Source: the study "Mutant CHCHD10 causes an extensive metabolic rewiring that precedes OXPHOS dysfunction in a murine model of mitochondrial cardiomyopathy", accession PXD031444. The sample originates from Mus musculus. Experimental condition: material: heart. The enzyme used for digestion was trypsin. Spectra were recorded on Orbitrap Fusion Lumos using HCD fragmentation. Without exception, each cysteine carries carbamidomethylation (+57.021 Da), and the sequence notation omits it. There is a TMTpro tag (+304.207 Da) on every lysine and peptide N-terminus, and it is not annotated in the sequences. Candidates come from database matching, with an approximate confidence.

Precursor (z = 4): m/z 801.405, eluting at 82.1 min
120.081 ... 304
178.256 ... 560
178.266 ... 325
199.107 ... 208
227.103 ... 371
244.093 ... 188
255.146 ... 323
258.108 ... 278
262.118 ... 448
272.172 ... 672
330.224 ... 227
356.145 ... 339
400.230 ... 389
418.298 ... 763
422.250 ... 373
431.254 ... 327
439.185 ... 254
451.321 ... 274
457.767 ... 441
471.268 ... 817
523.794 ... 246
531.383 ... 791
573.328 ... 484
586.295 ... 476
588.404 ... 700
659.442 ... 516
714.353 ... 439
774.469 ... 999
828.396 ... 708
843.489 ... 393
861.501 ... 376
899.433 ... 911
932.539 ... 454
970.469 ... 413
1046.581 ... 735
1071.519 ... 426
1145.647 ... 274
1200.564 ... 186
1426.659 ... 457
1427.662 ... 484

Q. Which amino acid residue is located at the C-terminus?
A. Arginine [R].

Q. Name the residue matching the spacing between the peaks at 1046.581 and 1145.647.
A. Delta = 99.066; match: valine (V) (residue mass 99.068).

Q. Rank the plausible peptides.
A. LLGADSANVFNIQEPEETAANQDAGAPR (99%)

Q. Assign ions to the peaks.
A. imm(F) (120.081), internal EP-CO (199.107), internal EP (227.103), internal QD (244.093), y2-NH3 (255.146), internal QE (258.108), internal FN (262.118), y2 (272.172), internal EPE (356.145), y4 (400.230), b1 (418.298), y5 (471.268), b2 (531.383), y6 (586.295), b3 (588.404), b4 (659.442), y7 (714.353), b5 (774.469), y8 (828.396), b6-H2O (843.489), b6 (861.501), y9 (899.433), b7 (932.539), y10 (970.469), b8 (1046.581), y11 (1071.519), b9 (1145.647), y12 (1200.564), y14 (1426.659), y14 isotope (1427.662)

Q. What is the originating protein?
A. Palladin (Palld, Q9ET54), residues 944 to 971.

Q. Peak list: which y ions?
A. y2, y4, y5, y6, y7, y8, y9, y10, y11, y12 and y14.